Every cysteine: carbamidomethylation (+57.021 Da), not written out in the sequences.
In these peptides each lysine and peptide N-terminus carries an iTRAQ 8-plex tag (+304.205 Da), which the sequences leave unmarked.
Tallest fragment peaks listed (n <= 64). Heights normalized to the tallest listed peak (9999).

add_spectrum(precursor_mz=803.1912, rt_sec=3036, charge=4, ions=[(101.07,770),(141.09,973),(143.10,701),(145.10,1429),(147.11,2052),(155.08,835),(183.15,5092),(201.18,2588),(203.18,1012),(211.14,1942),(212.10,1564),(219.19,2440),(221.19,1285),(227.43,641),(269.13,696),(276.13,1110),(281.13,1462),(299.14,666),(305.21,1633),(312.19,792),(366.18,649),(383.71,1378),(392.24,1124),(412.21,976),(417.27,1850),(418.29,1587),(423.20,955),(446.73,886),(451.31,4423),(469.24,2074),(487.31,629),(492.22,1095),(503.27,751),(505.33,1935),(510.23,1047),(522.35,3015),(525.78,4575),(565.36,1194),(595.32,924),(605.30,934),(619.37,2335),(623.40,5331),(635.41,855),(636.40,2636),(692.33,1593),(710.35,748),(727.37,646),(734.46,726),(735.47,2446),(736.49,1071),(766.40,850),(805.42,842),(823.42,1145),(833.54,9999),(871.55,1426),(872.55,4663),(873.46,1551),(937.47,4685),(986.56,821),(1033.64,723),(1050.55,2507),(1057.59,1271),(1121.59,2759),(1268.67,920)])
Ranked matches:
1. SINM(ox)GNIAFQGTPGGPGGSLSIPITAK 0.99
Modifications: oxidation on M4; Monoisotopic mass: 3208.7376 Da; Mass error: -0.6 ppm; Share of listed intensity explained: 60%; Backbone bonds with an ion: 15 of 26; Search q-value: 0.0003; Protein match: Lipid-binding serum glycoprotein N-terminal domain-containing protein (A0A8C2P7J3); Residues: 74-100; Species: Capra hircus
Peaks accounted for: {"101.07": "imm Q", "155.08": "PG internal", "183.15": "IP-CO internal", "211.14": "IP internal", "212.10": "PGG internal", "269.13": "GGPG internal", "276.13": "FQ internal", "299.14": "PGGS internal", "305.21": "tag ion", "312.19": "PIT internal", "366.18": "PGGPG internal", "392.24": "b1", "412.21": "PGGSL internal", "417.27": "y5²⁺", "423.20": "PGGPGG internal", "451.31": "y1", "487.31": "b2-H2O", "505.33": "b2", "522.35": "y2", "565.36": "y8-NH3²⁺", "619.37": "b3", "623.40": "y3", "736.49": "y4", "766.40": "b4", "805.42": "b5-H2O", "823.42": "b5", "833.54": "y5", "873.46": "b6-CH4SO", "937.47": "b6", "986.56": "b7-CH4SO", "1033.64": "y7", "1050.55": "b7", "1057.59": "b8-CH4SO", "1121.59": "b8", "1268.67": "b9"}

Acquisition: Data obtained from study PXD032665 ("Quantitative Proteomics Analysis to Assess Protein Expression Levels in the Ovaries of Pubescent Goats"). Sample from Capra hircus. Conditions of this sample: strain: Anhui white goat; material: ovary; itraq mix: prepubertal and pubertal ovaries. Proteins were subjected to digestion with trypsin. Instrument of acquisition: Q Exactive HF.